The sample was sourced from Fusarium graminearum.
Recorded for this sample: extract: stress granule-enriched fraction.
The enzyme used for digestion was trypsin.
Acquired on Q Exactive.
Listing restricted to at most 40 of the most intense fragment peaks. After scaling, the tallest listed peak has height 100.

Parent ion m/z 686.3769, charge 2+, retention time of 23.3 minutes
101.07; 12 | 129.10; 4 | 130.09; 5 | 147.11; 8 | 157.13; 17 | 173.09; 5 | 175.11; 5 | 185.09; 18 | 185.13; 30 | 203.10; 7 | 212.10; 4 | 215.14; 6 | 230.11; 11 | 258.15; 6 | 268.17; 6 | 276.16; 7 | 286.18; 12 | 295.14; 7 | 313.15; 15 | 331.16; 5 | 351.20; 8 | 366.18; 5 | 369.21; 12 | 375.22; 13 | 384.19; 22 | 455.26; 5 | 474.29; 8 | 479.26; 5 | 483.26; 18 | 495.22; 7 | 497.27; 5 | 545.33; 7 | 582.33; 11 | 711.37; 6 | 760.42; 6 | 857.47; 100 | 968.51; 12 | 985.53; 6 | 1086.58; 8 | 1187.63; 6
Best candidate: LATTQPSQAVVEK
Certainty: firm
Modified residues: none
Chemical formula: C59H102N16O21
Calculated monoisotopic mass: 1370.7405 Da
Explained intensity: 91%
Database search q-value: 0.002
Species: Gibberella zeae
Measured neutral mass: 1370.739 Da
Cleavage: one end was not made by the enzyme
Residues the ladder does not order: L1-A2, S7-Q8
What each peak is:
* 857.47 = y8
* 185.13 = b2
* 384.19 = internal PSQA
* 483.26 = internal PSQAV
* 185.09 = internal PS
* 157.13 = a2
* 313.15 = internal QPS
* 375.22 = y3
* 968.51 = y9-NH3
* 101.07 = Q immonium
* 286.18 = b3
* 369.21 = b4-H2O
* 230.11 = internal TQ
* 582.33 = internal PSQAVV
* 147.11 = y1
* 1086.58 = y10
* 474.29 = y4
* 203.10 = internal TT
* 545.33 = y5
* 276.16 = y2
* 295.14 = internal QPS-H2O
* 268.17 = b3-H2O
* 258.15 = y2-H2O
* 760.42 = y7
* 985.53 = y9
* 1187.63 = y11
* 497.27 = b5-H2O
* 173.09 = internal AT
* 130.09 = y1-NH3
* 331.16 = internal TTQ
* 175.11 = internal TT-CO
* 129.10 = y1-H2O
* 212.10 = internal TQ-H2O